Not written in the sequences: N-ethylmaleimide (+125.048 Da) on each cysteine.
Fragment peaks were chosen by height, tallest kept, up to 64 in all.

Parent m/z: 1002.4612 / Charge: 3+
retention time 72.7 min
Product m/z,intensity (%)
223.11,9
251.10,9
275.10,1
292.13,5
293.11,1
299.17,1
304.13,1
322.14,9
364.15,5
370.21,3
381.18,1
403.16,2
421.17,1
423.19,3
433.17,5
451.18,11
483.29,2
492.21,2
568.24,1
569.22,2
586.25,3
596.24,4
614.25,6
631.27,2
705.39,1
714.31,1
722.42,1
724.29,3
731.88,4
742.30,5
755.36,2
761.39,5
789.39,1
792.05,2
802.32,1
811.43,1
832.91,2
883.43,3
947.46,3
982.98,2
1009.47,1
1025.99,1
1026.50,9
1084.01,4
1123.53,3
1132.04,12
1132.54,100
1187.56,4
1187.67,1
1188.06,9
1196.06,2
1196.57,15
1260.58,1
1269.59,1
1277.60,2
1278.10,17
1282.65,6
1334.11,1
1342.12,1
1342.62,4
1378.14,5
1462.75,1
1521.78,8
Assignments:
y3: 370.21
y7: 811.43
y12: 1462.75
y12++: 731.88
y13++: 789.39
y14++: 832.91
y15++: 883.43
y16++: 947.46
y17++: 982.98
y18++: 1026.50
y19++: 1084.01
y20++: 1132.54
y21++: 1196.57
y22++: 1278.10
y23++: 1342.62
y24++: 1378.14
b2: 251.10
b3: 322.14
b4: 451.18
b5: 614.25
b6: 742.30
y20-H2O++: 1123.53
y21-H2O++: 1187.56
y21-NH3++: 1188.06
y22-NH3++: 1269.59
y23-NH3++: 1334.11
b3-H2O: 304.13
b4-H2O: 433.17
b5-H2O: 596.24
b6-H2O: 724.29
a2: 223.11
a4: 423.19
a5: 586.25
a6: 714.31
int. EY-H2O: 275.10
int. YQ: 292.13
int. EY: 293.11
int. YAE: 364.15
int. EYQ-H2O: 403.16
int. EYQ: 421.17
int. AEYQ: 492.21
Rank 1: SYAEYQPDSAQTSDER[Label:13C(6)15N(4)]VQELQAENAR[Label:13C(6)15N(4)]
P(correct): 99%
Monoisotopic mass: 3004.3549 Da
Bonds covered: 15 of 25
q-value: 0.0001
Measured neutral mass: 3004.362 Da
Stretches of unproven order: S1-Y2, E15-E19, L20-E23, N24-R26

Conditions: The sample material stems from Drosophila melanogaster. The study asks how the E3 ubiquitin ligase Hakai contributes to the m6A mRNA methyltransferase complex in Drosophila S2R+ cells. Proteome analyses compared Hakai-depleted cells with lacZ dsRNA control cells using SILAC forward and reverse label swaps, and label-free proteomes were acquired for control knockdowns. Sample details: strain: S2R+; material: cells; silac mix: Hakai knockdown (heavy) vs lacZ control knockdown (light), forward. Digestion: trypsin. Tandem mass spectra were obtained on Q Exactive Plus by means of HCD fragmentation.